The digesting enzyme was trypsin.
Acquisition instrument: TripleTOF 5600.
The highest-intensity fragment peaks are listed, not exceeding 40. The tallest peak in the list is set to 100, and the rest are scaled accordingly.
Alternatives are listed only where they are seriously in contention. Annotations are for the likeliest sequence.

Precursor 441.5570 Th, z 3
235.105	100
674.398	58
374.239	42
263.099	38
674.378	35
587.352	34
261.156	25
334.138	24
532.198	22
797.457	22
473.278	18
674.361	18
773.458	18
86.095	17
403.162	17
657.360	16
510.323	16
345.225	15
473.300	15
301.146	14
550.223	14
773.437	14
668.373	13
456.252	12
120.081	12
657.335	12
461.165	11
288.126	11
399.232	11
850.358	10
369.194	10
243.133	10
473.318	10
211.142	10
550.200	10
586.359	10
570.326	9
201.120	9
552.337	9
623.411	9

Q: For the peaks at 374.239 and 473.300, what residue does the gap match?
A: The peaks are 99.061 apart, matching valine (V) with residue mass 99.068.

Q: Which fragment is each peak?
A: 86.095 = immonium L/I, 120.081 = immonium F, 235.105 = a2, 261.156 = y2, 263.099 = b2, 334.138 = b3, 374.239 = y3, 403.162 = b4-H2O, 473.300 = y4, 532.198 = b5-H2O, 550.223 = b5, 570.326 = y5-NH3, 587.352 = y5, 657.360 = y6-NH3, 674.378 = y6, 773.458 = y7, 850.358 = b8

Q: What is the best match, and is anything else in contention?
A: DFASEVSNVLNK, 99%

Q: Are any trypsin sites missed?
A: Zero.